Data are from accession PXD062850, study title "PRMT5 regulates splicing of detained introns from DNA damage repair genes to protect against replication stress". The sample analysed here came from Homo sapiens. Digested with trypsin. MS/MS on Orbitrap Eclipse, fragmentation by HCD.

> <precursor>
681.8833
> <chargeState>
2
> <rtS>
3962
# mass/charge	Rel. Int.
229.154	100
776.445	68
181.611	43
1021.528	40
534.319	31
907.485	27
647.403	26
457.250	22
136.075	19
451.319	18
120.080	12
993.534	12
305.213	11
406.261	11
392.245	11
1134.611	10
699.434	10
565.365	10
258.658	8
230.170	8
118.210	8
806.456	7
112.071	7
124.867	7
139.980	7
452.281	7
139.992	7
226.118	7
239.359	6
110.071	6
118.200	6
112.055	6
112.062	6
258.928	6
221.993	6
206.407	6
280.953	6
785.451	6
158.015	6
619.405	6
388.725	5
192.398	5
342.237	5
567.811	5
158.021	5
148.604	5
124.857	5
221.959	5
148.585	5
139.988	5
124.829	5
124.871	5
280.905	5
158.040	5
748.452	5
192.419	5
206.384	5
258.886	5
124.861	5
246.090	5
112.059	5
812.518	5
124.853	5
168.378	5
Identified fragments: y2 +PL 229.15, y3 +L 342.24, b1 +[+304.2071]-T 406.26, b2 +Q 534.32, b3 +L 647.40, b4 +E 776.45, b5 +M 907.49, b6 +N 1021.53, b7 +L 1134.61, a3 619.41, a4 748.45, a6 993.53, internal MN 246.09, tag ion 305.21
Best hit: [+304.2071]-TQLEMNLPL, 0.99
Monoisotopic mass: 1361.7549 Da; Error: -2.1 ppm; Organism: Homo sapiens; Measured neutral mass: 1361.752 Da; Residues the ladder does not order: P8-L9